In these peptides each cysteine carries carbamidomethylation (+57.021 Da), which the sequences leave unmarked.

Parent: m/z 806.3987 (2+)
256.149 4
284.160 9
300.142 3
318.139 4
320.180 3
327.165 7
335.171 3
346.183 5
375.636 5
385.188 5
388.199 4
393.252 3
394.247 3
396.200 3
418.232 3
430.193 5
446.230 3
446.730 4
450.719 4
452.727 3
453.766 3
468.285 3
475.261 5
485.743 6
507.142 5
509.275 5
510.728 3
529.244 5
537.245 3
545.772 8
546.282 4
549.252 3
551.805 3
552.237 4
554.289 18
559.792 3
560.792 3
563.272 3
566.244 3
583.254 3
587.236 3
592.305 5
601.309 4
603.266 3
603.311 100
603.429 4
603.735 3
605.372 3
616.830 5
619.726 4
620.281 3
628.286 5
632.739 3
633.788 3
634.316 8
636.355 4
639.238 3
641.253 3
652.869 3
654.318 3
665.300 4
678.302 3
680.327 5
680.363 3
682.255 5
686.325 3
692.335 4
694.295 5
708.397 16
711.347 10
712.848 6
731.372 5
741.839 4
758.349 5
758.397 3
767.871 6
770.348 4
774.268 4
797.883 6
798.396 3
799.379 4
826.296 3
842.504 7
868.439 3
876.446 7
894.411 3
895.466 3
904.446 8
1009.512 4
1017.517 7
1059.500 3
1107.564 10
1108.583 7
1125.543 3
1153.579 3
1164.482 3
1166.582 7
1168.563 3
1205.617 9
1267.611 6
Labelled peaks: no ion series assigned
Leading candidate: unknown
Neutral mass: 1610.783 Da

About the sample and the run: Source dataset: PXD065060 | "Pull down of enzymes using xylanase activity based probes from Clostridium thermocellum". In terms of species, the sample is from Acetivibrio thermocellus DSM 2360. Recorded for this sample: strain: DSM 2360; material: secretome; medium: MTC medium with cellobiose. Proteins were proteolysed with trypsin. Measured on timsTOF HT.